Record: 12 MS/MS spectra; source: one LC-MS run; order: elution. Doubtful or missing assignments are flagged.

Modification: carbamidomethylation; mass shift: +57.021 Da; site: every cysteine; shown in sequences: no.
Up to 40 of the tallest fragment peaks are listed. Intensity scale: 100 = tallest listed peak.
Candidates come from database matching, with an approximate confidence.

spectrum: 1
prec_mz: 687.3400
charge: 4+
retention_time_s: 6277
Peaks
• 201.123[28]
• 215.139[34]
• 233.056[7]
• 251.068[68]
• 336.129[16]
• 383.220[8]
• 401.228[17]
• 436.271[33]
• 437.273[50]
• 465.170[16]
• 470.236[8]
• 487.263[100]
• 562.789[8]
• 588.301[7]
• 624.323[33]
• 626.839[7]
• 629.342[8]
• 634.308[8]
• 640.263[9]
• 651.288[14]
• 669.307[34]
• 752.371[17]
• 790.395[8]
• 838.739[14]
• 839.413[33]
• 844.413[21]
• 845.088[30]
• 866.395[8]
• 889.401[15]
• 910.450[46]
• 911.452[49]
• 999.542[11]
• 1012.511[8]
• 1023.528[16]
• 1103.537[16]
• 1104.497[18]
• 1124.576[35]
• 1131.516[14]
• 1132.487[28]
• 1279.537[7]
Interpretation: TLYGRPNWDN[+0.9840]EFKTIASQHPNTR - uncertain / TLYGRPN[+0.9840]WDNEFKTIASQHPNTR - outside chance / TLYGRPNWDNEFKTIASQHPNTR as its M+1 isotope - outside chance
Protein match: NADPH oxidase 2 (CYBB, P04839)
Organism: Homo sapiens
What each peak is for the leading candidate: 215.139 b2, 470.236 y4-NH3, 487.263 y4, 562.789 y10++, 624.323 y5, 626.839 y11++, 752.371 y6, 790.395 y20+++, 839.413 y7, 910.450 y8, 911.452 y8 13C, 1023.528 y9, 1103.537 b9, 1124.576 y10

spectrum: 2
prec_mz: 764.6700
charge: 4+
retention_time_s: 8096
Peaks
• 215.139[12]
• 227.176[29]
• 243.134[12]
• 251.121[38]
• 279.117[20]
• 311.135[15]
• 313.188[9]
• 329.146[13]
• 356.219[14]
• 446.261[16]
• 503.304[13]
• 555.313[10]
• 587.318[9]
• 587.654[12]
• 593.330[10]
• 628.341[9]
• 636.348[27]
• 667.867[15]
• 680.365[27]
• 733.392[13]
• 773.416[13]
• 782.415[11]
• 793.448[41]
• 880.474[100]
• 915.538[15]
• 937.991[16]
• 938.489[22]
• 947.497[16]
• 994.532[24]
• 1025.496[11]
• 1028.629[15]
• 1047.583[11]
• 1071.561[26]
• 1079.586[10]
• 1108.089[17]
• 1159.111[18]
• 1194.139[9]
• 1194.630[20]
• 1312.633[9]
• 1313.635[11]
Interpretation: LLEAQIATGGIIDPVHSHRVPVDVAYQR as its M+1 isotope - probable
Calculated mass: 3053.6411 Da
Protein match: Plectin (PLEC, Q15149)
Organism: Homo sapiens
What each peak is: 215.139 int(LE-CO), 227.176 b2, 243.134 int(LE), 311.135 int(EAQ-H2O), 313.188 int(AQI), 329.146 int(EAQ), 356.219 b3, 555.313 b5, 587.318 y15+++, 587.654 y15+++ 13C, 593.330 y10-NH3++, 636.348 y5, 773.416 y13-H2O++, 782.415 y13++, 880.474 y15++, 937.991 y16++, 938.489 y16++ 13C, 947.497 y8, 994.532 y17++, 1079.586 y19++, 1108.089 y20++, 1194.139 y22++

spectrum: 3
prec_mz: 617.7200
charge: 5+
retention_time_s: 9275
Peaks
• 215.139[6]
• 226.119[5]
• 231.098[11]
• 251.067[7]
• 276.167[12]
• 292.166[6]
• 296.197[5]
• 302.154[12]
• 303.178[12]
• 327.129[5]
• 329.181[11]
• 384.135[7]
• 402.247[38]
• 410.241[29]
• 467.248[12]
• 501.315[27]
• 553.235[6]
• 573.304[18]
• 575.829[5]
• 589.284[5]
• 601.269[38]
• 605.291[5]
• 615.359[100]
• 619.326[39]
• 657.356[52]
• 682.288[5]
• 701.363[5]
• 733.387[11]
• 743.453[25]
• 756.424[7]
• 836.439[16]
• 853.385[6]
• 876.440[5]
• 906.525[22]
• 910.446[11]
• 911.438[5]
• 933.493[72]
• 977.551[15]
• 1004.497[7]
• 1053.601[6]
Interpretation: AVTEQGHELSNEERN[+0.9840]LLSVAYKNVVGAR - outside chance / AVTEQ[+0.9840]GHELSNEERNLLSVAYKNVVGAR - outside chance / AVTEQGHELSNEERNLLSVAYKNVVGAR as its M+1 isotope - outside chance / AVTEQGHELSN[+0.9840]EERNLLSVAYKNVVGAR - outside chance
Protein match: 14-3-3 protein beta/alpha (YWHAB, P31946)
Organism: Homo sapiens
What each peak is for the leading candidate: 303.178 y3, 402.247 y4, 501.315 y5, 615.359 y6, 743.453 y7, 906.525 y8, 977.551 y9

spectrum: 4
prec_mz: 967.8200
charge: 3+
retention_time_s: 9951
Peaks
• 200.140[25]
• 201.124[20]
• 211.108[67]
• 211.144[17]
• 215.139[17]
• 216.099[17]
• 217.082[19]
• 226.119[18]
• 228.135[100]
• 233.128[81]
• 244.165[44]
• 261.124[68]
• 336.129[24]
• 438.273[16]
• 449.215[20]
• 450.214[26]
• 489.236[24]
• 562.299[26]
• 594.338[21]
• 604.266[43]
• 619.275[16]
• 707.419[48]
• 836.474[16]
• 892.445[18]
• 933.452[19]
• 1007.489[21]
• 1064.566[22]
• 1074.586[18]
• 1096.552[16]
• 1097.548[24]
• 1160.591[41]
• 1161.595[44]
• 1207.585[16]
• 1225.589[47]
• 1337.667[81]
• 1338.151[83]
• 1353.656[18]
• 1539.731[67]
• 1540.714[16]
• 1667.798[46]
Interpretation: VQPYLDDFQKKWQEEMELYRQK - probable
Calculated mass: 2900.4167 Da
Error: +7.4 ppm
Protein match: Apolipoprotein A-I (APOA1, P02647)
Organism: Homo sapiens
What each peak is: 200.140 a2, 211.108 b2-NH3, 226.119 int(QP), 228.135 b2, 233.128 int(PY-CO), 261.124 int(PY), 489.236 int(PYLD), 562.299 int(ELYR), 594.338 y4, 604.266 int(PYLDD), 707.419 y5, 836.474 y6, 1096.552 y8, 1207.585 y18++, 1225.589 y9, 1337.667 y20++, 1353.656 y10, 1539.731 y11, 1667.798 y12

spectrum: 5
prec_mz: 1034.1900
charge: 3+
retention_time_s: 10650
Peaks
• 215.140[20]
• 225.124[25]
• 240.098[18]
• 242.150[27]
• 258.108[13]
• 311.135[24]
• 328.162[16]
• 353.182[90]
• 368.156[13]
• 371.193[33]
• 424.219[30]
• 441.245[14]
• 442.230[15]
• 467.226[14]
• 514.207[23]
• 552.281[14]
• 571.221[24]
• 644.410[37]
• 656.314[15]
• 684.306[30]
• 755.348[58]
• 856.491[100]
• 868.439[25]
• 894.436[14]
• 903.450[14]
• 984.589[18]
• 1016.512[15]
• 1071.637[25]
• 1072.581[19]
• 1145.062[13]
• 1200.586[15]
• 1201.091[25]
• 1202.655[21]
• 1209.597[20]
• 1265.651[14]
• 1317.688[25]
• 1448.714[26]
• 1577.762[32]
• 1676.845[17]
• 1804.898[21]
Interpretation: ELQAQLQEQQVQVEMDMSKPDLTAALR as its M+1 isotope - probable
Calculated mass: 3098.5376 Da
Protein match: Desmin (DES, P17661)
Organism: Homo sapiens
What each peak is: 215.140 a2, 225.124 b2-H2O, 240.098 int(QE-H2O), 242.150 int(LQ), 258.108 int(QE), 328.162 int(QAQ), 353.182 b3-H2O, 371.193 b3, 424.219 b4-H2O, 441.245 int(LQAQ), 442.230 b4, 552.281 b5-H2O, 644.410 y6, 856.491 y8, 894.436 y16-NH3++, 984.589 y9, 1016.512 y18++, 1071.637 y10, 1145.062 y20++, 1200.586 y21-NH3++, 1201.091 y21-NH3++ 13C, 1202.655 y11, 1265.651 y22++, 1317.688 y12, 1448.714 y13, 1577.762 y14, 1676.845 y15, 1804.898 y16

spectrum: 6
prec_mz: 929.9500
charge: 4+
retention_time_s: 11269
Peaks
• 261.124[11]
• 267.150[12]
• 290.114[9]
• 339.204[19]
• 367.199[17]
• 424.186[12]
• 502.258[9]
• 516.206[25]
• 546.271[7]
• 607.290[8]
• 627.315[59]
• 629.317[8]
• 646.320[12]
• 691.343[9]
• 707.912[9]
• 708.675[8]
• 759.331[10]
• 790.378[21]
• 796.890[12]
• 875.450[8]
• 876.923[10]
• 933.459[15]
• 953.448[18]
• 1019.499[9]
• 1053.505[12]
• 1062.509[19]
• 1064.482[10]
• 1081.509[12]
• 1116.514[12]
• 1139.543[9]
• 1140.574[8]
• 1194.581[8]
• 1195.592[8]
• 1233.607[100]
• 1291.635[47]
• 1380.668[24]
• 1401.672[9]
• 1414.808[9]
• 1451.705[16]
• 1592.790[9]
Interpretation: RDEDKDKVGNVEYFGLGNSPGFPLQYYPYYGK as its M+1 isotope - probable
Calculated mass: 3714.7631 Da
Protein match: Sodium/potassium-transporting ATPase subunit beta-1 (ATP1B1, P05026)
Organism: Homo sapiens
What each peak is: 261.124 int(YP), 339.204 int(PLQ), 367.199 y3, 424.186 int(YYP), 516.206 b4, 627.315 y5, 646.320 y10++, 708.675 b19+++, 759.331 b6, 790.378 y6, 796.890 y13++, 876.923 b15++, 933.459 b16++, 953.448 y7, 1053.505 b19-H2O++, 1062.509 b19++, 1064.482 y8-NH3, 1081.509 y8, 1139.543 b21++, 1194.581 y9, 1195.592 y9 13C, 1291.635 y10, 1592.790 y13

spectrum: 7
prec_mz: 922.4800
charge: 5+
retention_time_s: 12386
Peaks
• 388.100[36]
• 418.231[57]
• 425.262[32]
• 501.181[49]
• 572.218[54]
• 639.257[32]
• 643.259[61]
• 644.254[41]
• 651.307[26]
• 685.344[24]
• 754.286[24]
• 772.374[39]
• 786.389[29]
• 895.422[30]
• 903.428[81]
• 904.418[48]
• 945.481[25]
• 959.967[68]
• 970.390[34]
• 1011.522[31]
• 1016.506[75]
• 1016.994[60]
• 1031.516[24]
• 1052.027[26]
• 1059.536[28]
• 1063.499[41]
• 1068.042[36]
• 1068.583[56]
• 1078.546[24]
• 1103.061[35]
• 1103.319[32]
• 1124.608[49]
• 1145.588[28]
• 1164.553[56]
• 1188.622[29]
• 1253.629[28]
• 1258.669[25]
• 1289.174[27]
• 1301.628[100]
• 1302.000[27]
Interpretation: SIVDYKPNLDLLEQQHQLIQEALIFDNKHTNYTMEHIR as its M+1 isotope - probable
Calculated mass: 4606.3278 Da
Protein match: Alpha-actinin-4 (ACTN4, O43707)
Organism: Homo sapiens
What each peak is: 425.262 y3, 651.307 y10++, 685.344 y5, 772.374 y12++, 786.389 y6, 903.428 y14++, 959.967 y15++, 1011.522 b17++, 1016.506 y16++, 1052.027 y17++, 1059.536 b18-NH3++, 1063.499 y8, 1068.042 b18++, 1124.608 b19++, 1145.588 b10, 1164.553 y9, 1188.622 b20++, 1258.669 b11, 1301.628 y10

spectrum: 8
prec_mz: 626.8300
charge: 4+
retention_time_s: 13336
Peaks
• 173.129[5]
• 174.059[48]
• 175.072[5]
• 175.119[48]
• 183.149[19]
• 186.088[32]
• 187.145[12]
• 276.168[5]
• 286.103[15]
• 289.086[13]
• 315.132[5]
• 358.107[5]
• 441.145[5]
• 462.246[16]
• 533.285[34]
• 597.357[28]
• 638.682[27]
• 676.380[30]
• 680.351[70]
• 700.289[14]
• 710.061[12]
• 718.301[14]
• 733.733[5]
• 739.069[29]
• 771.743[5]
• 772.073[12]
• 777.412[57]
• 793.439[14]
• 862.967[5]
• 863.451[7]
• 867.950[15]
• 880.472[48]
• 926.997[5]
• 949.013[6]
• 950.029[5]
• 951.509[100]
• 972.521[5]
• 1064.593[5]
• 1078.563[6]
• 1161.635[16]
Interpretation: [+43.0058]-MDSTLTASEIRQRFIDFFKR - probable
Calculated mass: 2503.2642 Da
Error: +10.7 ppm
Protein match: Alanine--tRNA ligase, cytoplasmic (AARS1, P49588)
Organism: Homo sapiens
What each peak is: 175.119 y1, 597.357 y4, 638.682 y15+++, 676.380 y16+++, 710.061 y17+++, 739.069 y18+++, 777.412 y19+++, 862.967 y13-NH3++, 949.013 y15-NH3++, 972.521 y7, 1064.593 y17++

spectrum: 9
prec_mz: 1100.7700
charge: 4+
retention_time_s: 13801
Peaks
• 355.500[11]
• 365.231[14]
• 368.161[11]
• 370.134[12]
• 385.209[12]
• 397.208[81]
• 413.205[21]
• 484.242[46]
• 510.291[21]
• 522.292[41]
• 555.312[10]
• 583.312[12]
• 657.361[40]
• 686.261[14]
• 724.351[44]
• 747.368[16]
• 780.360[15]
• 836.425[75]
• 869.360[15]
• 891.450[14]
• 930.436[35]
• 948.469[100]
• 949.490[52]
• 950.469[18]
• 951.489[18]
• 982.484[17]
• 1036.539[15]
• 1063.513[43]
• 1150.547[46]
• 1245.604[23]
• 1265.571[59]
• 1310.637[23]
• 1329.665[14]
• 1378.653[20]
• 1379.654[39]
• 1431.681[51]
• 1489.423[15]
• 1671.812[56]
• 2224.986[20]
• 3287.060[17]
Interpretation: GFYPSDIAVEWESNGQPENNYKTTPPVLDSDGSFFLYSK as its M+1 isotope - uncertain / GFYPSDIAVEWESNGQPEN[+0.9840]NYKTTPPVLDSDGSFFLYSK - outside chance / GFYPSDIAVEWESNGQPENN[+0.9840]YKTTPPVLDSDGSFFLYSK - outside chance / GFYPSDIAVEWESN[+0.9840]GQPENNYKTTPPVLDSDGSFFLYSK - outside chance
What each peak is for the leading candidate: 368.161 b3, 397.208 y3, 413.205 int(PSDI), 484.242 int(PSDIA), 510.291 y4, 522.292 int(PPVLD), 583.312 int(PSDIAV), 657.361 y5, 780.360 b7, 836.425 y15++, 891.450 y7, 948.469 y8, 950.469 b9, 1063.513 y9, 1150.547 y10, 1265.571 b11, 1378.653 y12, 1379.654 y12 13C, 1671.812 y15

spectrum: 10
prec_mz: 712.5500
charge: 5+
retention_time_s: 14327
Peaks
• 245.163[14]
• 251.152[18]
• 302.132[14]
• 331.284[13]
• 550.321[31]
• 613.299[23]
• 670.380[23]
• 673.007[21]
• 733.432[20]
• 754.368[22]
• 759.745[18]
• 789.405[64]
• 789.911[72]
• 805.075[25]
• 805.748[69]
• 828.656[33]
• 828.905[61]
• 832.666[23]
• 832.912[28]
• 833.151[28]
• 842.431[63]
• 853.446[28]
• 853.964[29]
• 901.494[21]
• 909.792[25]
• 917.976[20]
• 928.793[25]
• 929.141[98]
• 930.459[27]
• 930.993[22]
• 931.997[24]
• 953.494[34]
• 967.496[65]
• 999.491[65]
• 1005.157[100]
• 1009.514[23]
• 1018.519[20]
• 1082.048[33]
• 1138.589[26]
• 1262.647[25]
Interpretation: MVSDINN[+0.9840]GWQHLEQAEKGYEEWLLNEIRR - favoured / MVSDIN[+0.9840]NGWQHLEQAEKGYEEWLLNEIRR - outside chance / MVSDINNGWQ[+0.9840]HLEQAEKGYEEWLLNEIRR - outside chance / MVSDINNGWQHLEQAEKGYEEWLLNEIRR as its M+1 isotope - outside chance
Protein match: Alpha-actinin-4 (ACTN4, O43707)
Organism: Homo sapiens
What each peak is for the leading candidate: 302.132 int(VSD), 550.321 y8++, 789.405 y12++, 789.911 y12++ 13C, 805.075 y19+++, 853.446 y13++, 909.792 y21+++, 917.976 y14++, 928.793 y22+++, 953.494 y15++, 1005.157 y24+++, 1082.048 y17++, 1138.589 y18++

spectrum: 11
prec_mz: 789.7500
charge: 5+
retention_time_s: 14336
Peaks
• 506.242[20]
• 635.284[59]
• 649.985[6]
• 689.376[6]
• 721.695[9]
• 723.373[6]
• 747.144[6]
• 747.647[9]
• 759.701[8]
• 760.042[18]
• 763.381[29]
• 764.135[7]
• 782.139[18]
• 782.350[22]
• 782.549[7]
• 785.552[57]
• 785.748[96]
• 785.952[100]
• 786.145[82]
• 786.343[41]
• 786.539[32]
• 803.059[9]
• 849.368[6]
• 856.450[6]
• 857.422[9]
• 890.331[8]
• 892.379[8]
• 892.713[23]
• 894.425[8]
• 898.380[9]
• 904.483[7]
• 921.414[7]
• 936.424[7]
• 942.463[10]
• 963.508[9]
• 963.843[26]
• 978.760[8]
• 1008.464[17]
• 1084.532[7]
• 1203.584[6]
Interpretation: [+42.0106]-EMEENFAVEAANYQDTIGRLQDEIQNMKEEMAR - uncertain
What each peak is: 506.242 y4, 635.284 y5, 649.985 y16+++, 759.701 y19+++, 760.042 y19+++ 13C, 763.381 y6, 894.425 y7, 1008.464 y8

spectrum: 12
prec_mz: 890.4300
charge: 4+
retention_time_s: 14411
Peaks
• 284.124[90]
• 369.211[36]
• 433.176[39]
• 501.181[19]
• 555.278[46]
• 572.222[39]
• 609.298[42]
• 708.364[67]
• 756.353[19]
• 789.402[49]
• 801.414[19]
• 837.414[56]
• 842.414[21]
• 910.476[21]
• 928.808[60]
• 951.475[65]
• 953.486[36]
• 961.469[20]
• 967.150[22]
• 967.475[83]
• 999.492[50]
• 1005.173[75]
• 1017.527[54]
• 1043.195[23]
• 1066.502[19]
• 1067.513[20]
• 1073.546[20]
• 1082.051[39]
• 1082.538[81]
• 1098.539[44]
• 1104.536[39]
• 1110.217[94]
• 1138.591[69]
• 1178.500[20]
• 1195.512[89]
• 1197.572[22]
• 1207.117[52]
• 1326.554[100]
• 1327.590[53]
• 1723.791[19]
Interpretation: MVSDINN[+0.9840]GWQHLEQAEKGYEEWLLNEIRR - uncertain / MVSDIN[+0.9840]NGWQHLEQAEKGYEEWLLNEIRR - outside chance / MVSDINNGWQHLEQAEKGYEEWLLNEIRR as its M+1 isotope - outside chance / MVSDINNGWQ[+0.9840]HLEQAEKGYEEWLLNEIRR - outside chance
Protein match: Alpha-actinin-4 (ACTN4, O43707)
Organism: Homo sapiens
What each peak is for the leading candidate: 433.176 b4, 789.402 y12++, 928.808 y22+++, 953.486 y15++, 967.150 y23+++, 1005.173 y24+++, 1017.527 y16++, 1073.546 y17-NH3++, 1082.051 y17++, 1110.217 y27+++, 1138.591 y18++, 1207.117 y19++

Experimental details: This sample is of Homo sapiens origin. The sample was digested using trypsin. Fragmented using HCD.